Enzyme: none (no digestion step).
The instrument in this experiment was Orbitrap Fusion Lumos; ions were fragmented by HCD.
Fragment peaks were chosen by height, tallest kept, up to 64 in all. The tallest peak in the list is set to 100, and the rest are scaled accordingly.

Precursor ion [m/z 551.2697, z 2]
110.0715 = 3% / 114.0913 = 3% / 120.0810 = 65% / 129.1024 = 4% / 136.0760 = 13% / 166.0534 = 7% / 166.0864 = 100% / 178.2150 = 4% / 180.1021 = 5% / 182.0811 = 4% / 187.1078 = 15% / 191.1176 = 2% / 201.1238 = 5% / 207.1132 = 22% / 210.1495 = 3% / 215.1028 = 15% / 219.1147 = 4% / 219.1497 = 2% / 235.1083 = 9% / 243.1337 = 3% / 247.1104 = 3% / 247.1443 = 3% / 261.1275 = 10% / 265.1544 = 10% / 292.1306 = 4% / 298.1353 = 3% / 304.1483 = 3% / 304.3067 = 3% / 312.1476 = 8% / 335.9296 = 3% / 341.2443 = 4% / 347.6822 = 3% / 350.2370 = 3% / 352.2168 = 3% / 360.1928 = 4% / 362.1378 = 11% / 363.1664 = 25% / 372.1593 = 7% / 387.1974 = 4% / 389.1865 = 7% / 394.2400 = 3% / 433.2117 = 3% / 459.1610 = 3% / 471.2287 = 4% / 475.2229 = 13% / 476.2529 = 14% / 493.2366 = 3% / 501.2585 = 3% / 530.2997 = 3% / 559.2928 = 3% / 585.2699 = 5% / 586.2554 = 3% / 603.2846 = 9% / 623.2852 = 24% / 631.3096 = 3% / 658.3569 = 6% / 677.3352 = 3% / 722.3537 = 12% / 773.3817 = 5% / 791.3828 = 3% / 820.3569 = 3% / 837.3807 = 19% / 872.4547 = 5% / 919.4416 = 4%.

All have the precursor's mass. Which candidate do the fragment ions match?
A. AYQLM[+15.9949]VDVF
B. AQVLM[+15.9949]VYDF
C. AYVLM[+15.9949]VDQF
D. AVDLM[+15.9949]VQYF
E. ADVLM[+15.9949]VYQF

Answer: A

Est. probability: 99%
Ions assigned: immonium F (120.0810); immonium Y (136.0760); y1 (166.0864); internal VD-CO (187.1078); a2 (207.1132); internal VD (215.1028); internal M[+15.9949]V-CO (219.1147); b2 (235.1083); internal M[+15.9949]V (247.1104); y2-H2O (247.1443); internal LM[+15.9949] (261.1275); y2 (265.1544); internal YQ (292.1306); internal LM[+15.9949]V (360.1928); internal M[+15.9949]VD (362.1378); b3 (363.1664); internal QLM[+15.9949] (389.1865); internal LM[+15.9949]VD (475.2229); b4 (476.2529); b5 (623.2852); b6-CH4SO (658.3569); b6 (722.3537); b7-CH4SO (773.3817); b7-NH3 (820.3569); b7 (837.3807); b8-CH4SO (872.4547)